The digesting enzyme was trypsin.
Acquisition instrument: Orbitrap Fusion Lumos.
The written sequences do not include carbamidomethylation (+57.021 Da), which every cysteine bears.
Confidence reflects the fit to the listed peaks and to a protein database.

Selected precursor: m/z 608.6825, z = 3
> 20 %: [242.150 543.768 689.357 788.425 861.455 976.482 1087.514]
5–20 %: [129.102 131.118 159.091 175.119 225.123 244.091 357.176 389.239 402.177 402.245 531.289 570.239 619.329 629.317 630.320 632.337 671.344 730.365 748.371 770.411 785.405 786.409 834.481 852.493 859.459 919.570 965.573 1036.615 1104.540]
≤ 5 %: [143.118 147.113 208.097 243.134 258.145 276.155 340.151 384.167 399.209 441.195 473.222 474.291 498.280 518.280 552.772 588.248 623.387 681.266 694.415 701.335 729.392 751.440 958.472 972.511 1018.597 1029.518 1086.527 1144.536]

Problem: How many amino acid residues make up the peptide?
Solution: The peptide is 19 residues long.

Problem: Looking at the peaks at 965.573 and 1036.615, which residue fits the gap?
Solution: Gap: 71.042 | Match: alanine (A) | Residue mass: 71.037

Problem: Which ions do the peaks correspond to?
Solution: y1+ +R 175.119, y4+ +GGL 402.245, y5+ +E 531.289, y6+ +T 632.337, y7+ +G 689.357, y8+ +V 788.425, y9+ +A 859.459, b6+ 623.387, b8+ +AG 751.440, b9+ +T 852.493, b10+ +L 965.573, b11+ +A 1036.615, y7-H2O+ 671.344, y8-H2O+ 770.411, b9-H2O+ 834.481, b10-H2O++ 474.291, b11-H2O+ 1018.597, int EGG 244.091, int VGT 258.145, int EGGL 357.176

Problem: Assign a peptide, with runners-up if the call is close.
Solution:
  KPVLGQAGTLAVGTEGGLR [99%]